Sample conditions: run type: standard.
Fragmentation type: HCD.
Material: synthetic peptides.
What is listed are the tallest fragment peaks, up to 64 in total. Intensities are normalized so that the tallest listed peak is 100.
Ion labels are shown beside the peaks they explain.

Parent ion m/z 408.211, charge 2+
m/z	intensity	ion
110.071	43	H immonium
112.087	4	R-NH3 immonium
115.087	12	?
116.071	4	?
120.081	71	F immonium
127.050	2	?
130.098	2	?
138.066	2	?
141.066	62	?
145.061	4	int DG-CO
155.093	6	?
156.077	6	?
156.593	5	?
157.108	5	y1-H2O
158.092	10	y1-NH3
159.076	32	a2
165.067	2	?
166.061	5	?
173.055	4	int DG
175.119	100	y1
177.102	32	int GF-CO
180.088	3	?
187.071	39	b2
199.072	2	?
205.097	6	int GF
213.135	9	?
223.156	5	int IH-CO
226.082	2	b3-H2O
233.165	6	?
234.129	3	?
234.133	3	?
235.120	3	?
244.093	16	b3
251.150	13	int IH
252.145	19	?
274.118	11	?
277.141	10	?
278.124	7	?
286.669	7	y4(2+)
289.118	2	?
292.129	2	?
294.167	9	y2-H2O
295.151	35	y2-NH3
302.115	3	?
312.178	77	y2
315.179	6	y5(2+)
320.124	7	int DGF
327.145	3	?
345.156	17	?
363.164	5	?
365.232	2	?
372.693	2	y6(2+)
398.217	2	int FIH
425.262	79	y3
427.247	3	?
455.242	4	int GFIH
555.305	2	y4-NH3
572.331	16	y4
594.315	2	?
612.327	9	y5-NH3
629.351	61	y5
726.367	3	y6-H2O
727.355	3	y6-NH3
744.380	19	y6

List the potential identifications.
ADGFIHR
Match probability: 0.99

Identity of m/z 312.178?
You are looking at y2 at m/z 312.178, which corresponds to the last 2 residues (HR), charge 1+.

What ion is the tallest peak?
At m/z 175.119: y1, corresponding to the last residue (R), charge 1+.

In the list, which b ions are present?
b2 and b3.

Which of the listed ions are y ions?
y1, y2, y3, y4, y5 and y6.